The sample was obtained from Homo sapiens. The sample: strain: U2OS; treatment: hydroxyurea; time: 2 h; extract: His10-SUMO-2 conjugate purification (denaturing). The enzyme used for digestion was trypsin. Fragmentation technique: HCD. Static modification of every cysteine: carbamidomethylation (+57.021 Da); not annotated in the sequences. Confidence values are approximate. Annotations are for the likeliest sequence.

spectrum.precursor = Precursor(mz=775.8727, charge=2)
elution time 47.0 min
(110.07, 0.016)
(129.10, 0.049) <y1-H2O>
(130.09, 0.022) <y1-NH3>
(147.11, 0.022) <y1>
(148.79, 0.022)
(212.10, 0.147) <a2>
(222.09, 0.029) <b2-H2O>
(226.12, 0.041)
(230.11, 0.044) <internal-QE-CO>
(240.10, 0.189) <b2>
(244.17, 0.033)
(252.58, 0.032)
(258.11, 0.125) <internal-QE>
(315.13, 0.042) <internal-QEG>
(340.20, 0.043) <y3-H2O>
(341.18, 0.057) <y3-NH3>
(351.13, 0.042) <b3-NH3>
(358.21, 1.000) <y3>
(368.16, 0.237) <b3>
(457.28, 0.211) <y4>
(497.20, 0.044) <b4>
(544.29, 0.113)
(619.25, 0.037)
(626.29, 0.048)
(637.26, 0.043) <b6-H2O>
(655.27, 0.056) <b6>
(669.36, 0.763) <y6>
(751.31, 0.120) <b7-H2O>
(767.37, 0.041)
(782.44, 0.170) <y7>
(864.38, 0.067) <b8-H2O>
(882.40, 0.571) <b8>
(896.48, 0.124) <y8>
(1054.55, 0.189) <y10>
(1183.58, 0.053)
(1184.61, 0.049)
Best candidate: (-17.03)-QQQEGTNLPDVPNK (90%)
Modifications: cyclisation to pyroglutamate on the N-terminus; Molecular formula: C65H103N19O25; Monoisotopic mass: 1549.7372 Da; Precursor mass error: -4.1 ppm; Intensity explained: 90%; Backbone bonds with an ion: 9 of 13; Taxon: Homo sapiens; Stretches of unproven order: Q1-Q2, G5-T6, P9-D10, P12-N13